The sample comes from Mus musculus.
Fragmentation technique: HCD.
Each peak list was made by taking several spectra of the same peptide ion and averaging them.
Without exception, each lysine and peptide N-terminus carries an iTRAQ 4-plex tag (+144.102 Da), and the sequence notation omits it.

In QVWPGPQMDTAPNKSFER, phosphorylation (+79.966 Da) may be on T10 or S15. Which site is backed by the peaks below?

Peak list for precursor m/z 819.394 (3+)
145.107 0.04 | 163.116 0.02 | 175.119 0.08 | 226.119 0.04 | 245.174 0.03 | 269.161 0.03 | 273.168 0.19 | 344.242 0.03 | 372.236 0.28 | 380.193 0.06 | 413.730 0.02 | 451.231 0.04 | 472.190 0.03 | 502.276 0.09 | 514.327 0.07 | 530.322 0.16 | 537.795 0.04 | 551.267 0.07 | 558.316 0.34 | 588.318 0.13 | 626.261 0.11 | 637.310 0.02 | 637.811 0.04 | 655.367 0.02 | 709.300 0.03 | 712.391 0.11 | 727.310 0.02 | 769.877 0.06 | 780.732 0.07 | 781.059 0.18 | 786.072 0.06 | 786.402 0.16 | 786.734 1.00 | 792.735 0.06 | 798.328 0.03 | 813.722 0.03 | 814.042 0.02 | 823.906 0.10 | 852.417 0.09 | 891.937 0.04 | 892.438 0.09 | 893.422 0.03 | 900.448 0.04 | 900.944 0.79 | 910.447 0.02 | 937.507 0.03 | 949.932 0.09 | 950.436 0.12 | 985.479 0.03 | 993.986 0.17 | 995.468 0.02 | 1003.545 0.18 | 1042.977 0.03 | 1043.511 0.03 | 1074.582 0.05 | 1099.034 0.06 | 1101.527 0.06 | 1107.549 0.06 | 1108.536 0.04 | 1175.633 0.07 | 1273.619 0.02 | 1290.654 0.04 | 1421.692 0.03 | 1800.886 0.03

A modification at S15 accounts for y7 2+ at 551.267 and y7 at 1101.527, whereas one at T10 does not. The residue carrying it is S15: QVWPGPQMDTAPNKS(+79.97)FER.

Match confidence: secure, 99%
Peak identities: 175.119 y1; 451.231 y3; 226.119 y3 2+; 1101.527 y7; 551.267 y7 2+; 1273.619 y9; 637.310 y9 2+; 949.932 y15 2+; 1042.977 y16 2+; 273.168 b1; 372.236 b2; 558.316 b3; 655.367 b4; 712.391 b5; 937.507 b7; 1003.545 y7-H3PO4; 502.276 y7-H3PO4 2+; 1074.582 y8-H3PO4; 537.795 y8-H3PO4 2+; 1175.633 y9-H3PO4; 588.318 y9-H3PO4 2+; 1290.654 y10-H3PO4; 1421.692 y11-H3PO4; 823.906 y13-H3PO4 2+; 852.417 y14-H3PO4 2+; 1800.886 y15-H3PO4; 900.944 y15-H3PO4 2+; 993.986 y16-H3PO4 2+; 1043.511 y17-H3PO4 2+; 245.174 a1; 344.242 a2; 530.322 a3; 786.734 precursor-H3PO4 3+; 813.722 precursor-NH3 3+; 380.193 internal PGPQ; 472.190 internal PQMD; 626.261 internal PGPQMD; 145.107 whole tag; 637.811 y9 2+ isotope; 950.436 y15 2+ isotope